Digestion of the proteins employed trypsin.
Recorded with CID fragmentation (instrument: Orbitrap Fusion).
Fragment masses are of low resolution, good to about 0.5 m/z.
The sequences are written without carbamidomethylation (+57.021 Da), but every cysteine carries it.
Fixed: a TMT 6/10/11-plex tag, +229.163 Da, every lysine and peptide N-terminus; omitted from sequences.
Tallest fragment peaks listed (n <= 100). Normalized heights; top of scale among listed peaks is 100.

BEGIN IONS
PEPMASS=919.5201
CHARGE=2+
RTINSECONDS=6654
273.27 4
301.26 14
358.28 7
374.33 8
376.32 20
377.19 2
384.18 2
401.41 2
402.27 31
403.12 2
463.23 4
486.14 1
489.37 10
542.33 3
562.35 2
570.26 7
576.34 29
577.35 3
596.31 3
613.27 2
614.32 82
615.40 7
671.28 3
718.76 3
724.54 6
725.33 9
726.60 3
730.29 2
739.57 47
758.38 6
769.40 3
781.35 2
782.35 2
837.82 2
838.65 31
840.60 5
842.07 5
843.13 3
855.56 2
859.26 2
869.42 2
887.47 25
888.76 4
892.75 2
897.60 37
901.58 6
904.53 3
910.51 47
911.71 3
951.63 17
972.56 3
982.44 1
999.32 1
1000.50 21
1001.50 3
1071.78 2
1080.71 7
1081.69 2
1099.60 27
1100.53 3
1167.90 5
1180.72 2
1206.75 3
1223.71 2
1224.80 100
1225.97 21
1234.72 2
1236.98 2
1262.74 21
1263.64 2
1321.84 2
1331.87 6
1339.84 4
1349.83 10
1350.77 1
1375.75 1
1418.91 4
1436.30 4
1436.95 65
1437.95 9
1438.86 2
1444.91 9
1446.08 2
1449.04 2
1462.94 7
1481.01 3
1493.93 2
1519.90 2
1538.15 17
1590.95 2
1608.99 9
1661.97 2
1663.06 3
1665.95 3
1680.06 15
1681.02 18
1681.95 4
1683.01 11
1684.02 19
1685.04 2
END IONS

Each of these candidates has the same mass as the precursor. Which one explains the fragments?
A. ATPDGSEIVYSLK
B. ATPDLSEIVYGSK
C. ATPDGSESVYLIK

Answer: A

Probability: 0.99
Peak identities: 273.27 a1, 301.26 b1, 358.28 y1-H2O, 374.33 a2, 376.32 y1, 377.19 y1 iso1, 384.18 b2-H2O, 402.27 b2, 403.12 b2 iso1, 489.37 y2, 576.34 y3, 577.35 y3 iso1, 596.31 b4-H2O, 614.32 b4, 615.40 b4 iso1, 671.28 b5, 739.57 y4, 758.38 b6, 838.65 y5, 869.42 b7-H2O, 887.47 b7, 910.51 prec-H2O++, 951.63 y6, 972.56 a8, 1000.50 b8, 1001.50 b8 iso1, 1080.71 y7, 1099.60 b9, 1100.53 b9 iso1, 1167.90 y8, 1206.75 y9-H2O, 1224.80 y9, 1225.97 y9 iso1, 1262.74 b10, 1263.64 b10 iso1, 1331.87 b11-H2O, 1339.84 y10, 1349.83 b11, 1350.77 b11 iso1, 1418.91 y11-H2O, 1436.95 y11, 1437.95 y11 iso1, 1444.91 b12-H2O, 1446.08 b12-H2O iso1, 1462.94 b12, 1538.15 y12